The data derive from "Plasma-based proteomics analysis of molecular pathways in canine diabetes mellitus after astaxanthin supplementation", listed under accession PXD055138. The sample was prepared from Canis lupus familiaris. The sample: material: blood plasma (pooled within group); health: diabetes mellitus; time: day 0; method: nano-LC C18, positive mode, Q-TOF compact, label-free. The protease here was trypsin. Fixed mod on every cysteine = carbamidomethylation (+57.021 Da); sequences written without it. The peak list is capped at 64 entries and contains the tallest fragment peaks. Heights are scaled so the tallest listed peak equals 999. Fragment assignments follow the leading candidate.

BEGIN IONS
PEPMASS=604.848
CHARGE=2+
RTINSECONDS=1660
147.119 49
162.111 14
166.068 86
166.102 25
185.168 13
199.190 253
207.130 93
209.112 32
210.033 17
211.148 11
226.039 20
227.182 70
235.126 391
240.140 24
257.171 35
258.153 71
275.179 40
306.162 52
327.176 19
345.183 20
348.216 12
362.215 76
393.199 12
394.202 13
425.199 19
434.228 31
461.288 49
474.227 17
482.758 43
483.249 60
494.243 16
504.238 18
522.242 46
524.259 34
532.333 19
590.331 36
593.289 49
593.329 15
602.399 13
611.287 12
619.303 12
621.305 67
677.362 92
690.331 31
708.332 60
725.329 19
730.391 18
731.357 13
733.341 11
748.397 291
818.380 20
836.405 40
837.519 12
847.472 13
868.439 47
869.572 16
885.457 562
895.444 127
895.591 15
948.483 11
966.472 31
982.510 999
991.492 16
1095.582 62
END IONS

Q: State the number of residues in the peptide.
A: Residue count: 11.

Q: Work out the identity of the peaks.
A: y9 at 982.510 | y8 at 885.457 | internal-PH at 235.126 | b7 at 748.397 | a2 at 199.190 | internal-PH-CO at 207.130 | y6 at 677.362 | y3 at 362.215 | y2-NH3 at 258.153 | b2 at 227.182 | internal-PHASEV at 621.305 | y10 at 1095.582 | y9-NH3²⁺ at 483.249 | internal-PHA at 306.162 | y1 at 147.119 | b4 at 461.288 | y8-NH3 at 868.439 | internal-PHASE at 522.242 | y9-H2O²⁺ at 482.758 | y2 at 275.179 | y5 at 590.331 | y8-H2O²⁺ at 434.228 | y3-NH3 at 345.183 | b5 at 532.333 | b7-H2O at 730.391 | b8 at 847.472 | y7-NH3 at 731.357 | internal-PHAS at 393.199 | internal-LP at 211.148

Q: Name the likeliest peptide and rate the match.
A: LLPHASEVSQK
Confidence: firm, 99%

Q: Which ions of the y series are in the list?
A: y1, y2, y3, y5, y6, y8, y9 and y10.

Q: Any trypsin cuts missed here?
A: There are none.

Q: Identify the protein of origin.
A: Apolipoprotein A-IV (APOA4, A0A8P0SHW2), residues 113 to 123.